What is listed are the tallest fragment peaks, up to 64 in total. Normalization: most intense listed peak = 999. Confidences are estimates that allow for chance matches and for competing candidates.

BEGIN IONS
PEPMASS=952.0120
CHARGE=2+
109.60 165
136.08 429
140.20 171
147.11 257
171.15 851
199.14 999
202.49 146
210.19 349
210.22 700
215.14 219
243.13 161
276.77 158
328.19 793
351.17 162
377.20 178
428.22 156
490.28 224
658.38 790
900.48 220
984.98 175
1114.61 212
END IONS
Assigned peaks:
| m/z | ion |
|---|---|
| 147.11 | y1 |
| 377.20 | y3 |
| 490.28 | y4 |
| 658.38 | y6 |
| 900.48 | y8 |
| 1114.61 | y10 |
| 199.14 | b2 |
| 328.19 | b3 |
| 171.15 | a2 |
| 215.14 | internal-TI |
| 243.13 | internal-EL |
| 136.08 | imm(Y) |
Peptide call: VVELYNATINQPALTEK [almost certain, 99%]
Modifications: none
Observed mass: 1902.009 Da
Order taken from the database: L4-A7, T8-I9, N10-Q11, P12-A13, T15-E16

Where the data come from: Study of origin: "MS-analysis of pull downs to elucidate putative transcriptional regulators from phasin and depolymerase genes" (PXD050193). The sample analysed here came from Cupriavidus necator H16. Sample details: strain: Re2058/pCB113 (derived from H16); material: promoter pull-down eluate from crude protein extract; medium: mineral salts medium with canola oil and urea; treatment: promoter DNA pull-down. Protein cleavage by trypsin. Spectra were acquired on Q Exactive HF. Multiply charged fragments may be listed at their singly charged m/z, since the data were charge-deconvoluted.